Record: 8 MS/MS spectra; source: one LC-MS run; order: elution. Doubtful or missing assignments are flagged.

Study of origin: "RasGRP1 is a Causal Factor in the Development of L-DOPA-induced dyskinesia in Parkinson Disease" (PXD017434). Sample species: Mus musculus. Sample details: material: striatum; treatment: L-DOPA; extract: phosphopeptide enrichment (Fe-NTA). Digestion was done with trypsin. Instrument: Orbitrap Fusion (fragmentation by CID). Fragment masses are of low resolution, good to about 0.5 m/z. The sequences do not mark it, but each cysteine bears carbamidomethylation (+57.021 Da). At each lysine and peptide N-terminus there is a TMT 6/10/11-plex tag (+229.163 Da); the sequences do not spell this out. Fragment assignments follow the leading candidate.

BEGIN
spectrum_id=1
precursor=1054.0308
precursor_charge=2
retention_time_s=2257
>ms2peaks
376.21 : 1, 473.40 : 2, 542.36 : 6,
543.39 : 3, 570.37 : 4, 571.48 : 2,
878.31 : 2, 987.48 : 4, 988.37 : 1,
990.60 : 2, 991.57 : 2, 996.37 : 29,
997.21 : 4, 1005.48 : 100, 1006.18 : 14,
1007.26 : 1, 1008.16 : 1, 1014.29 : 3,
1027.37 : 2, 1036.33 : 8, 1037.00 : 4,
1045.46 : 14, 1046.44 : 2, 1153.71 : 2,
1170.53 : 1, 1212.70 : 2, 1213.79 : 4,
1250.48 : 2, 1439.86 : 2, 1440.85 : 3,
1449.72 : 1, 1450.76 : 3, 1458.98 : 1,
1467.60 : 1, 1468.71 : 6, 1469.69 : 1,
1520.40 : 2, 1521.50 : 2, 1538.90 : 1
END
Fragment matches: 570.37 y3 +PPK, 987.48 y8, 1212.70 y11 +PAG, 542.36 b3-H3PO4, 878.31 b6-NH3, 1439.86 b14-H3PO4, 1005.48 precursor-H3PO4^2+, 543.39 b3-H3PO4 13C, 571.48 y3 13C, 988.37 y8 13C
Top hit: SRS[+79.9663]PGTPAGEGSGSPPK
Match confidence: 50%
Also possible: SRSPGT[+79.9663]PAGEGSGSPPK - 30%; S[+79.9663]RSPGTPAGEGSGSPPK - 10%
Localization is not certain.

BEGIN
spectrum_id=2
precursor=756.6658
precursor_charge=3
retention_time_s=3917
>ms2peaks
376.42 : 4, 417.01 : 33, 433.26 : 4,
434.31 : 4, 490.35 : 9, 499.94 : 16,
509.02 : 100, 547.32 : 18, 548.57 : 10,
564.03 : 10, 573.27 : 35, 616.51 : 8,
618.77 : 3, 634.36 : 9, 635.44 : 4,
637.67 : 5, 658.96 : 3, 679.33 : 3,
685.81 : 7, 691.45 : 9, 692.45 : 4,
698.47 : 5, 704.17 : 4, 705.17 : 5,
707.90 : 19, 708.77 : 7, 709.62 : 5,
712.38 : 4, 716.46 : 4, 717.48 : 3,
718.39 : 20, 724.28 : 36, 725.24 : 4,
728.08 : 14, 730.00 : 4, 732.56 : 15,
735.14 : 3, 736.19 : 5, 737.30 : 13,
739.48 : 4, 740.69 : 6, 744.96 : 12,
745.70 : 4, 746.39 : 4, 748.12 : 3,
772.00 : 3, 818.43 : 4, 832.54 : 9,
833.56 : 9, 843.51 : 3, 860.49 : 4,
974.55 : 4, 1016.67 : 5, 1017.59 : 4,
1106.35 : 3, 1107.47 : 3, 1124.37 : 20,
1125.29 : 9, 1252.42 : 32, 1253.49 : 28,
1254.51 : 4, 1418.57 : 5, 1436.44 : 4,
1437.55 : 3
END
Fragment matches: 433.26 y2 +GK, 490.35 y3 +G, 547.32 y4 +G, 634.36 y5 +S, 832.54 y7 +PT, 417.01 y7^2+, 1016.67 y9 +PS, 509.02 y9^2+, 573.27 y10^2+ +Q, 728.08 y12^2+ +T[+79.9663]E, 1124.37 b7, 1252.42 b8 +Q, 1436.44 b10 +PS, 499.94 y9-H2O^2+, 564.03 y10-H2O^2+, 716.46 b5-H3PO4, 1106.35 b7-H2O, 1418.57 b10-H2O, 718.39 y6-NH3 or b11-H3PO4^2+, 724.28 precursor-H3PO4^3+, 635.44 y5 13C, 1125.29 b7 13C, 1253.49 b8 13C, 1437.55 b10 13C
Top hit: SQS[+79.9663]SDT[+79.9663]EQPSPTSGGGK
Match confidence: 25%
Also possible: SQSS[+79.9663]DT[+79.9663]EQPSPTSGGGK - 25%; SQS[+79.9663]S[+79.9663]DTEQPSPTSGGGK - 15%; S[+79.9663]QSSDT[+79.9663]EQPSPTSGGGK - 15%; something unlisted - 20%
Localization is not certain.

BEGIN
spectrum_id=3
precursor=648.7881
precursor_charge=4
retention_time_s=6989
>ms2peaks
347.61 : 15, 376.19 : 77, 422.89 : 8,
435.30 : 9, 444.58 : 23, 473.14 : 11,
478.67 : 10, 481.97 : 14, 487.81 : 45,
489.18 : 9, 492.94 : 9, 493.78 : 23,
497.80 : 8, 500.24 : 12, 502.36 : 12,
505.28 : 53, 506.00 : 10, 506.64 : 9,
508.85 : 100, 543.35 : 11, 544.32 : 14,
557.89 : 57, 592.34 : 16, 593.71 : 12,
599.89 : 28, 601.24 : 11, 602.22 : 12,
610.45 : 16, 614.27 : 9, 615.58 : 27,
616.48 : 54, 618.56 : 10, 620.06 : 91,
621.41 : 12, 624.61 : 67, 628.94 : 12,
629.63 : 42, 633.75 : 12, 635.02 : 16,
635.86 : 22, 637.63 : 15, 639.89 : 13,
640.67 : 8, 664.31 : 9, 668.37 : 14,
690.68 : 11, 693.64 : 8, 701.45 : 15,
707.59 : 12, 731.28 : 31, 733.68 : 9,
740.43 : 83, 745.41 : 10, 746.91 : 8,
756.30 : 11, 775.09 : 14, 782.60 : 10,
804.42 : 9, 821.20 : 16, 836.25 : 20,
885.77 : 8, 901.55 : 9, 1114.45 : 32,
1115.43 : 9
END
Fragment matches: 376.19 y1 +K, 505.28 y2 +E, 592.34 y3 +S, 693.64 y4 +T, 804.42 y12^2+, 1114.45 b7, 901.55 b14-H3PO4^2+, 624.61 precursor-H3PO4^4+, 1115.43 b7 13C
Top hit: ES[+79.9663]ESDQEPEEEIGMTSEK
Match confidence: 45%
Also possible: ESES[+79.9663]DQEPEEEIGMTSEK - 45%
Localization is not certain.

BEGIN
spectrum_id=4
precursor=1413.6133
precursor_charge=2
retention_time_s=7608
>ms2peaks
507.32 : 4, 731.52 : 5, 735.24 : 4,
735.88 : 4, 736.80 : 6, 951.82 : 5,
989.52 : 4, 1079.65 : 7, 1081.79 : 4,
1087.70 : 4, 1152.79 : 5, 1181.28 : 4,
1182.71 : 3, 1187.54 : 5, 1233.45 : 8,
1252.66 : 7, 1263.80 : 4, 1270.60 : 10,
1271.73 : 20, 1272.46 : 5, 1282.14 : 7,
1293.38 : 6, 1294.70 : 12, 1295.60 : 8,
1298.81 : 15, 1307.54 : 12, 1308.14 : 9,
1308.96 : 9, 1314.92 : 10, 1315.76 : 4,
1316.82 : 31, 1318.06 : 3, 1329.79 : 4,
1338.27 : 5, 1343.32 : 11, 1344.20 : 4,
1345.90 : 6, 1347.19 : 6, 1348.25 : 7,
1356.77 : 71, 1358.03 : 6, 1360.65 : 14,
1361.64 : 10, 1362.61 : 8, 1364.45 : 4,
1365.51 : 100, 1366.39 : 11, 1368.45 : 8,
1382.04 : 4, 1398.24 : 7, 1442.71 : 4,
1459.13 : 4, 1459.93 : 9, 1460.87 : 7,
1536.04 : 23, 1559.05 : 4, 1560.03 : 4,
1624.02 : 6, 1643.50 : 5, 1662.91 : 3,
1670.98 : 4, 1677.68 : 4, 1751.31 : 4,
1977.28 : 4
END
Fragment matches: 507.32 y2 +MK, 1079.65 y7, 1187.54 b9, 1368.45 b10 +T[+79.9663], 1263.80 y9-H3PO4, 1360.65 y10-H3PO4, 1270.60 b10-H3PO4
Top hit: EENQTGPTTT[+79.9663]PS[+79.9663]DTQDLDMK
Match confidence: 60%
Also possible: EENQT[+79.9663]GPTTTPS[+79.9663]DTQDLDMK - 15%; EENQTGPTTT[+79.9663]PSDT[+79.9663]QDLDMK - 5%; something unlisted - 20%
Localization is not certain.

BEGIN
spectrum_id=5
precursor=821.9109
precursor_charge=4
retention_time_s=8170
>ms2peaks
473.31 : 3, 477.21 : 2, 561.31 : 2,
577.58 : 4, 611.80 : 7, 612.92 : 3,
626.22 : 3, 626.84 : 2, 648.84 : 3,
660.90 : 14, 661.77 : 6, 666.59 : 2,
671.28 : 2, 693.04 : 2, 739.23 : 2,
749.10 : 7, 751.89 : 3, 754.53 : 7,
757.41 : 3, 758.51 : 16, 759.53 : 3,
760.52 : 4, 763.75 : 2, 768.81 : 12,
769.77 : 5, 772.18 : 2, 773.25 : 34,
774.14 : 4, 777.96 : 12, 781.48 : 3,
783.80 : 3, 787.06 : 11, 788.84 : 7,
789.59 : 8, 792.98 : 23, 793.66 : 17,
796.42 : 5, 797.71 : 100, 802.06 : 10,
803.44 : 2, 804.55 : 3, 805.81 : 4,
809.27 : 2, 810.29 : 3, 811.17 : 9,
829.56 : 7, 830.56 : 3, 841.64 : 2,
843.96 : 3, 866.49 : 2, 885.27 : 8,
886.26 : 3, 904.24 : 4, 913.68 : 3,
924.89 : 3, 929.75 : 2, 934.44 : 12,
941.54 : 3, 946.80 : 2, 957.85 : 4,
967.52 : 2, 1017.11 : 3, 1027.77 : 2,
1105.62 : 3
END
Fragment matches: no assignments
Top hit: none found

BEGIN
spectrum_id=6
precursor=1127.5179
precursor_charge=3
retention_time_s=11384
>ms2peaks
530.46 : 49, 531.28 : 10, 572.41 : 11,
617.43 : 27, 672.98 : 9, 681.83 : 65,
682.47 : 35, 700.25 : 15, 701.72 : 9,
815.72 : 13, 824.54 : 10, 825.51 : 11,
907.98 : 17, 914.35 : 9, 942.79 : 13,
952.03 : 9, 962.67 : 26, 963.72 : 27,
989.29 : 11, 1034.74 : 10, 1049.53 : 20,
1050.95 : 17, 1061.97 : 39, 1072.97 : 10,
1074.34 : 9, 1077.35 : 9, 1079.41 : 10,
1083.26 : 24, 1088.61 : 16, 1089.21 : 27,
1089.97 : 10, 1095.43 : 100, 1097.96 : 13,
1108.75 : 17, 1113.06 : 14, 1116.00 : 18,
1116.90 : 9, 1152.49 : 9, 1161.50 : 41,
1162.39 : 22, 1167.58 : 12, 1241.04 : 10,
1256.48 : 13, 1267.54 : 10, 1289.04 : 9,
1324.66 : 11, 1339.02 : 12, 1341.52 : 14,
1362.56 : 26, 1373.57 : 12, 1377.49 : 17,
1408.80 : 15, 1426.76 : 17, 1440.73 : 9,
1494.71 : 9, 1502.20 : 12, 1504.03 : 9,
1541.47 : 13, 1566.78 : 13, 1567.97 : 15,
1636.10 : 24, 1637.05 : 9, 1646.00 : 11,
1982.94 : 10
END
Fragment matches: 530.46 y3 +PGK, 617.43 y4 +S, 962.67 y7 +PTF, 1049.53 y8 +S, 1362.56 y11 +PSE, 681.83 y11^2+, 824.54 y14^2+ +PST, 907.98 y15^2+ +S[+79.9663], 1061.97 y18^2+ +PPL, 1267.54 y22^2+, 1341.52 y23^2+ +F, 700.25 b4, 1566.78 b12, 1377.49 b24-H3PO4^2+, 1161.50 b9-H3PO4 or b20-H3PO4^2+, 1373.57 b23-H2O^2+ or y24-H3PO4^2+, 531.28 y3 13C, 1567.97 b12 13C
Top hit: GYSYFTGSS[+79.9663]PPLS[+79.9663]PSTPSESPTFSPGK
Match confidence: 35%
Also possible: GYSYFT[+79.9663]GSSPPLS[+79.9663]PSTPSESPTFSPGK - 25%; GYSYFTGS[+79.9663]SPPLS[+79.9663]PSTPSESPTFSPGK - 15%; GYS[+79.9663]YFTGSSPPLS[+79.9663]PSTPSESPTFSPGK - 10%; something unlisted - 15%
Localization is not certain.

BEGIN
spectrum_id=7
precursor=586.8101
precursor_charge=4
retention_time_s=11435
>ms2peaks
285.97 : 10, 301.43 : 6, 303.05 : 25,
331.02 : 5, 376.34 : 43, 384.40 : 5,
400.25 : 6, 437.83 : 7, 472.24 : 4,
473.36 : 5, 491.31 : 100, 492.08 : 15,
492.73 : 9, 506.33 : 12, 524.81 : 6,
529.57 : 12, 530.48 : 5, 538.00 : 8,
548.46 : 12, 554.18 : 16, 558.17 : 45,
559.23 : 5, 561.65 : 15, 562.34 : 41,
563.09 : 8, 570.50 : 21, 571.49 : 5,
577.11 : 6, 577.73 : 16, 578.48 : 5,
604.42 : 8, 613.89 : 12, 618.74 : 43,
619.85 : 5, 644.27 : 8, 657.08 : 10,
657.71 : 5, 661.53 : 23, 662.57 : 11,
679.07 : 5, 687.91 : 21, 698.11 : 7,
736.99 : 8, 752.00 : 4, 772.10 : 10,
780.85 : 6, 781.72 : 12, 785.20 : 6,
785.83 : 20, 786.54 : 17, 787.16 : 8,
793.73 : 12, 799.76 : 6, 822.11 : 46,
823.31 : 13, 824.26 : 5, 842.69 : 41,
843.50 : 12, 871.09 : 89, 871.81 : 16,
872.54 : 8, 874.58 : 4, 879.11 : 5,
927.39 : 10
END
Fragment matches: 376.34 y1 +K, 491.31 y2 +D, 604.42 y3 +L, 303.05 y3^2+, 661.53 y4 +G, 644.27 y9^2+, 752.00 y11^2+ +ES, 874.58 y14^2+ +TSG, 785.83 b12^2+, 871.09 b14^2+ +LG, 473.36 y2-H2O, 793.73 b13-H3PO4^2+, 822.11 b14-H3PO4^2+, 842.69 b13^2+ or b6, 562.34 precursor-H3PO4^4+, 662.57 y4 13C
Top hit: SLS[+79.9663]TSGESLYHVLGLDK
Match confidence: 45%
Also possible: S[+79.9663]LSTSGESLYHVLGLDK - 20%; SLST[+79.9663]SGESLYHVLGLDK - 15%; SLSTSGES[+79.9663]LYHVLGLDK - 10%
Localization is not certain.

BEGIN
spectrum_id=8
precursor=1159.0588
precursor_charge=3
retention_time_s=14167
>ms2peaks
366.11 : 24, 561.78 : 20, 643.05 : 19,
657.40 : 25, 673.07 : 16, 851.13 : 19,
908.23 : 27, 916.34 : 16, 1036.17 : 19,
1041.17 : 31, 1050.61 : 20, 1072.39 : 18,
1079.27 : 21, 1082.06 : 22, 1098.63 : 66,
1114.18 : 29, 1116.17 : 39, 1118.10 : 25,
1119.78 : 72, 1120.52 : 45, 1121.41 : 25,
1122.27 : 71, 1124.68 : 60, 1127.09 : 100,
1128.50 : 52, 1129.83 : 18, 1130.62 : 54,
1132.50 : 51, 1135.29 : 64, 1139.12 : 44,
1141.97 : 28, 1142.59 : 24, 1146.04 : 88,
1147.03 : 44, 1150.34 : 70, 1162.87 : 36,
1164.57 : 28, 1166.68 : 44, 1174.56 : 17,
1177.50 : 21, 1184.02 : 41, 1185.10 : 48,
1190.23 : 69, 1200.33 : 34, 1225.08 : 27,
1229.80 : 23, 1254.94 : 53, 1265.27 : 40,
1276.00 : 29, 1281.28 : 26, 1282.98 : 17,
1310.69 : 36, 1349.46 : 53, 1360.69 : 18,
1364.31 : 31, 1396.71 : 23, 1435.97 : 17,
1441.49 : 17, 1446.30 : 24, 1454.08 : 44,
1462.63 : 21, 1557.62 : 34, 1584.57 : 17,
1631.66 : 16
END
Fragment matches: no assignments
Top hit: unassigned